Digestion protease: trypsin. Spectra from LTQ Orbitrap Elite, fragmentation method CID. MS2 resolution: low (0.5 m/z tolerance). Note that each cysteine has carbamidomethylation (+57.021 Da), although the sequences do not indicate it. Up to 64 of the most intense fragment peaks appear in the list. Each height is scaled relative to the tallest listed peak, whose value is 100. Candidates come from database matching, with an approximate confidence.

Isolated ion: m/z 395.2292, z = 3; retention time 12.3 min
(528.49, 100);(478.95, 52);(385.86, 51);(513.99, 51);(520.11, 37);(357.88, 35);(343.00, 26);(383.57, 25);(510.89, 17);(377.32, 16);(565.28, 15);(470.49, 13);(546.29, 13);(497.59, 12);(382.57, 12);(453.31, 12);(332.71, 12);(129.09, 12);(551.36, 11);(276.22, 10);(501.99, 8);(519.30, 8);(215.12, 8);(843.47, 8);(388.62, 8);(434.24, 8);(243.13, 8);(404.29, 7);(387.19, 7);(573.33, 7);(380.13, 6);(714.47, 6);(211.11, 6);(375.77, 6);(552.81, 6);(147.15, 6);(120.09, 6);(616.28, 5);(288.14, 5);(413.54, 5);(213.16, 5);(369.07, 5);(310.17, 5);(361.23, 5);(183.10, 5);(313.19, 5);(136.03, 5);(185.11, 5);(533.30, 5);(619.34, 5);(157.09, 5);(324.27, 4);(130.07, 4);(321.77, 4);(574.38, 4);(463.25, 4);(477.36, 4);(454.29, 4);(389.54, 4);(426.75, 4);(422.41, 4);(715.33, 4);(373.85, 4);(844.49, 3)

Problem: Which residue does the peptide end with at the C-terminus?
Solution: The residue is lysine (K).

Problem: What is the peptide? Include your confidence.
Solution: KVIEYFKEK (99%)

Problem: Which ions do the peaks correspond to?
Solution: 147.15: y1, 404.29: y3, 551.36: y4, 714.47: y5, 357.88: y5++, 843.47: y6, 422.41: y6++, 478.95: y7++, 528.49: y8++, 129.09: y1-H2O, 324.27: b3-NH3, 453.31: b4-NH3, 276.22: y2 or y4++, 519.30: b8++ or y8-H2O++, 120.09: imm. F, 136.03: imm. Y, 454.29: b4-NH3 M+1, 715.33: y5 M+1, 844.49: y6 M+1

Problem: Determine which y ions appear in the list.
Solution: y1, y3, y4, y5, y6, y7 and y8.

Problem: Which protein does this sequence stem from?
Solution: Mini-chromosome maintenance complex-binding protein (MCMBP, Q9BTE3), residues 31 to 39.

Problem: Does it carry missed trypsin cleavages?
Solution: The missed-cleavage count is 2, with no cut after K1 and K7.

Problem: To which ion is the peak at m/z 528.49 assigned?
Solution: m/z 528.49 is due to y8++, that is, the last 8 residues (VIEYFKEK), charge 2+.